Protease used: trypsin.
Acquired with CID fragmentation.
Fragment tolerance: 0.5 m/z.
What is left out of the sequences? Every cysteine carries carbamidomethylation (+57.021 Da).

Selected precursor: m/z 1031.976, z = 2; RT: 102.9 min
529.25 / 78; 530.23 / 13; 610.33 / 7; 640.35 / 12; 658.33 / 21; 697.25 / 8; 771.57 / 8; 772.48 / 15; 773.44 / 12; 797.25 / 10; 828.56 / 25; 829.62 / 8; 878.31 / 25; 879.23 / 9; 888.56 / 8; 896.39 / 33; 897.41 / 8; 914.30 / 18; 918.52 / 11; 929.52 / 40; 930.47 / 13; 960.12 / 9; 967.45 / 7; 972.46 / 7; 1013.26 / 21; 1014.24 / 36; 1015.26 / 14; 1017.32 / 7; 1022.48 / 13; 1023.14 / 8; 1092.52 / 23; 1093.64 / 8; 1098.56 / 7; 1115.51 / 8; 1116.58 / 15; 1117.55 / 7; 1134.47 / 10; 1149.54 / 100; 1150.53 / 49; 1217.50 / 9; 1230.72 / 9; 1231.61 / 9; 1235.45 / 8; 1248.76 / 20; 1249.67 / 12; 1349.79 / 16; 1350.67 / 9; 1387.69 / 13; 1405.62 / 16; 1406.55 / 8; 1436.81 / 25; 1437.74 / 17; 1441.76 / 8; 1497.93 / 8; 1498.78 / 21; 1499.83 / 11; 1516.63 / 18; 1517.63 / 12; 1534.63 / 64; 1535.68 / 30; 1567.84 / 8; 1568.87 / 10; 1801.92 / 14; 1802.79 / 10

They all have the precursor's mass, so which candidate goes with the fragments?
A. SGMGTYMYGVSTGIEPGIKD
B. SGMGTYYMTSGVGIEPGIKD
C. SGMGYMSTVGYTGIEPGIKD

C, SGMGYMSTVGYTGIEPGIKD. For the b and y ions, the match counts are 12 for A, 9 for B and 18 for C.

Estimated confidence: near certain, 99%
Annotated peaks: 1149.54 [y11], 529.25 [y5], 1534.63 [b15], 1150.53 [y11 iso1], 929.52 [y9], 896.39 [b9-H2O], 1535.68 [b15 iso1], 828.56 [y8], 1436.81 [y14], 1092.52 [y10], 658.33 [y6], 1248.76 [y12], 1516.63 [b15-H2O], 914.30 [b9], 1437.74 [y14 iso1], 1349.79 [y13], 1405.62 [b14], 1116.58 [b11-H2O], 1801.92 [b18], 530.23 [y5 iso1], 930.47 [y9 iso1], 1387.69 [b14-H2O], 640.35 [y6-H2O], 1517.63 [b15-H2O iso1], 1249.67 [y12 iso1], 797.25 [b8-H2O], 1134.47 [b11], 1568.87 [y15 iso1], 1802.79 [b18 iso1], 960.12 [y18++], 1217.50 [b12-H2O], 1230.72 [y12-H2O], 1231.61 [y12-H2O iso1], 1350.67 [y13 iso1], 1406.55 [b14 iso1], 1023.14 [precursor-H2O++], 1093.64 [y10 iso1], 1235.45 [b12], 771.57 [y7], 829.62 [y8 iso1], 897.41 [b9-H2O iso1], 1567.84 [y15], 697.25 [b7-NH3], 610.33 [b6-NH3], 1117.55 [b11-H2O iso1]